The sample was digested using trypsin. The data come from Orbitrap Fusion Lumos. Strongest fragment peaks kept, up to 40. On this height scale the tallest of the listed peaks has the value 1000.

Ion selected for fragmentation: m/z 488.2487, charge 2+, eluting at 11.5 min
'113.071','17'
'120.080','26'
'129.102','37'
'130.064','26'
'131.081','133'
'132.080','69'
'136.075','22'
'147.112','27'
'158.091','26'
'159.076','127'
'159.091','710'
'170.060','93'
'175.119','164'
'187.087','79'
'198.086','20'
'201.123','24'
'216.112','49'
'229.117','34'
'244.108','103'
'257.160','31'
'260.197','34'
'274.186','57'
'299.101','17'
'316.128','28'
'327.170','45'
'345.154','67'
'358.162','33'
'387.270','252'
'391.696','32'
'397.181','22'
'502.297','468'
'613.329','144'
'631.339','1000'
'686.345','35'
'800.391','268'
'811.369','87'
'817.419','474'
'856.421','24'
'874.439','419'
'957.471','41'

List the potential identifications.
TGWEDLVR
Conf.: 99%

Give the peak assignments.
| m/z | ion |
|---|---|
| 131.081 | a2+ |
| 158.091 | y1-NH3+ |
| 159.076 | b2+ |
| 159.091 | imm. W |
| 175.119 | y1+ |
| 201.123 | internal DL-CO |
| 216.112 | internal GW-CO |
| 229.117 | internal DL |
| 244.108 | internal GW |
| 257.160 | y2-NH3+ |
| 274.186 | y2+ |
| 316.128 | internal WE |
| 345.154 | b3+ |
| 358.162 | internal EDL |
| 387.270 | y3+ |
| 502.297 | y4+ |
| 613.329 | y5-H2O+ |
| 631.339 | y5+ |
| 800.391 | y6-NH3+ |
| 817.419 | y6+ |
| 874.439 | y7+ |

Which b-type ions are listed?
b2 and b3.

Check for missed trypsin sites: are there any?
Missed sites: 0.